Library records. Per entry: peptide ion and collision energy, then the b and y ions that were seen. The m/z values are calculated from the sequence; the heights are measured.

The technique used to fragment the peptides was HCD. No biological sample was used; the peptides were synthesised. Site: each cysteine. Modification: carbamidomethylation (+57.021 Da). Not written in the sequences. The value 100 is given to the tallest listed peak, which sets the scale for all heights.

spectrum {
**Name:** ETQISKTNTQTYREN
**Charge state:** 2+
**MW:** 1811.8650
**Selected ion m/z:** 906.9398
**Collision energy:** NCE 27
# Product m/z;RelativeIntensity (%);ion
359.16;62;b3
472.24;30;b4
559.27;23;b5
671.32;17;y11^2
682.32;19;y5
727.87;27;y12^2
776.39;17;b13^2
791.89;39;y13^2
842.42;30;y14^2
1025.46;31;y8
1126.51;100;y9
1254.61;36;y10
1341.64;91;y11
}

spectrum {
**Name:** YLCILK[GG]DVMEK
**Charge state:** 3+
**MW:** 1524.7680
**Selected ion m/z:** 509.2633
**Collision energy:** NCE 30
# Product m/z;RelativeIntensity (%);ion
147.11;48;y1
276.16;31;y2
277.15;45;b2
407.20;55;y3
432.22;21;y6^2
437.19;59;b3
488.76;44;y7^2
506.26;46;y4
545.30;15;y8^2
550.27;25;b4
621.29;100;y5
625.32;68;y9^2
625.82;33;b9^2
663.35;11;b5
681.86;21;y10^2
863.43;69;y6
976.51;90;y7
1089.60;17;y8
}

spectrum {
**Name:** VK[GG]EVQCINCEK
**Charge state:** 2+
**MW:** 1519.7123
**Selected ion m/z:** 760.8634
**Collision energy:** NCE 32
# Product m/z;RelativeIntensity (%);ion
147.11;9;y1
276.16;8;y2
342.21;13;b2
436.19;19;y3
471.26;33;b3
550.23;39;y4
570.32;7;b4
663.31;12;y5
698.38;5;b5
711.33;16;y10^2
823.34;49;y6
951.40;40;y7
971.50;6;b7
1050.47;54;y8
1179.51;100;y9
}

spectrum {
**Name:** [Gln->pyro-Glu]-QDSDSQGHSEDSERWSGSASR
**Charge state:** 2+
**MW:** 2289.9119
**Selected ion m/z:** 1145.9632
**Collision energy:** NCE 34
# Product m/z;RelativeIntensity (%);ion
175.12;16;y1
333.19;5;y3
429.13;6;b4
477.24;4;y5
561.77;7;y10^2
564.27;7;y6
701.24;5;b7
750.35;13;y7
795.85;8;y14^2
824.36;9;y15^2
838.30;10;b8
906.45;5;y8
925.33;8;b9
931.90;100;y17^2
1015.39;4;b19^2
1032.93;40;y19^2
1054.37;4;b10
1122.53;34;y10
1169.40;25;b11
}

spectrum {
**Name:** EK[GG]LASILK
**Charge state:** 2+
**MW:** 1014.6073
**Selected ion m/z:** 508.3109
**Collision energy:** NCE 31
# Product m/z;RelativeIntensity (%);ion
147.11;52;y1
260.20;43;y2
372.19;11;b2
373.28;10;y3
443.79;11;y7^2
460.31;38;y4
485.27;7;b3
531.35;67;y5
556.31;2;b4
643.34;4;b5
644.43;100;y6
756.43;6;b6
869.51;2;b7
886.57;2;y7
}

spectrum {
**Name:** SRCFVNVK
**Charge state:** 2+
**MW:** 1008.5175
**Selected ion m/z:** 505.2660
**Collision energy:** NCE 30
# Product m/z;RelativeIntensity (%);ion
147.11;61;y1
244.14;4;b2
246.18;26;y2
276.12;2;b4^2
325.66;7;b5^2
360.22;15;y3
382.68;17;b6^2
404.17;3;b3
432.21;6;b7^2
459.29;4;y4
551.24;20;b4
606.36;3;y5
650.31;41;b5
764.35;100;b6
766.39;8;y6
863.42;35;b7
}

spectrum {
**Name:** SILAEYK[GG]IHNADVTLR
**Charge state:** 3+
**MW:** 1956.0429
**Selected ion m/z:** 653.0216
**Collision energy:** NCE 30
# Product m/z;RelativeIntensity (%);ion
175.12;5;y1
201.12;40;b2
288.20;1;y2
314.21;13;b3
385.24;3;b4
389.25;4;y3
463.25;5;y8^2
488.32;11;y4
514.29;1;b5
519.79;4;y9^2
603.35;4;y5
640.86;20;y10^2
674.38;7;y6
722.39;41;y11^2
786.91;42;y12^2
788.43;16;y7
822.43;100;y13^2
878.97;84;y14^2
925.48;30;y8
1038.57;15;y9
1280.71;2;y10
}

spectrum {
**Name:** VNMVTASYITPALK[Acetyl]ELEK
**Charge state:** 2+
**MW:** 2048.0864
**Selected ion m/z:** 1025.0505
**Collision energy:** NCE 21
# Product m/z;RelativeIntensity (%);ion
214.12;6;b2
345.16;29;b3
444.23;31;b4
518.28;5;y4
545.28;5;b5
616.31;26;b6
688.39;4;y5
703.34;12;b7
866.41;14;b8
969.56;94;y8
979.49;20;b9
1070.61;100;y9
1080.54;23;b10
1183.69;89;y10
1346.76;47;y11
1433.79;56;y12
1504.83;27;y13
1605.87;47;y14
}